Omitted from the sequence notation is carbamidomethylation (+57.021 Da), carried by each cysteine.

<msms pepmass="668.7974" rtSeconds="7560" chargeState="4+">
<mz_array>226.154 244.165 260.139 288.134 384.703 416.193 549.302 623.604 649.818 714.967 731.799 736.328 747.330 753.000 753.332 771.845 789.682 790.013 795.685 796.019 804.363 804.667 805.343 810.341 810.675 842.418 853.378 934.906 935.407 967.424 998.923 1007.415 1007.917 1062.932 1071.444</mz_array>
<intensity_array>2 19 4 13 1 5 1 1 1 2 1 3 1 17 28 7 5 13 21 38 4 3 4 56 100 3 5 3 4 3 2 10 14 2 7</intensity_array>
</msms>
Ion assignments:
y2-18 226.15
y2 244.17
a2 260.14
b2 288.13
b3 416.19
y15(3+) 623.60
y12(2+) 736.33
y18(3+) 753.00
y18(3+) M+1 753.33
y13(2+) 771.85
y19(3+) 795.69
y19(3+) M+1 796.02
b6 804.36
b19(3+) 810.34
b19(3+) M+1 810.68
y14(2+) 853.38
y15(2+) 934.91
y15(2+) M+1 935.41
b7 967.42
ID: TWQPYQYYATDCLHAFHMDPK
Probability: 0.90
PTMs: only the fixed ones
Monoisotopic mass: 2671.1624 Da
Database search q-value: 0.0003
Species: Mus musculus
Measured neutral mass: 2671.160 Da
Residues the ladder does not order: T1-W2, P4-Q6, T10-D19, P20-K21

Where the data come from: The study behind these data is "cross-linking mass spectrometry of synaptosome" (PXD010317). The sample under study is from Mus musculus. Synaptosomes/microsomes isolated by sucrose-gradient centrifugation, cross-linked with 1 mM DSSO, reduced, alkylated, Lys-C/trypsin digested, SCX fractionated; C18 reversed-phase LC on Orbitrap with CID-MS2-MS3-ETD-MS2 acquisition. Recorded for this sample: run type: fraction series; strain: C57BL/6; material: hippocampus; extract: synaptosome fraction; treatment: DSSO cross-linking; fraction: SCX fraction 19. The peptides come from proteins digested with trypsin. How were the spectra acquired? On LTQ Orbitrap Elite, using CID.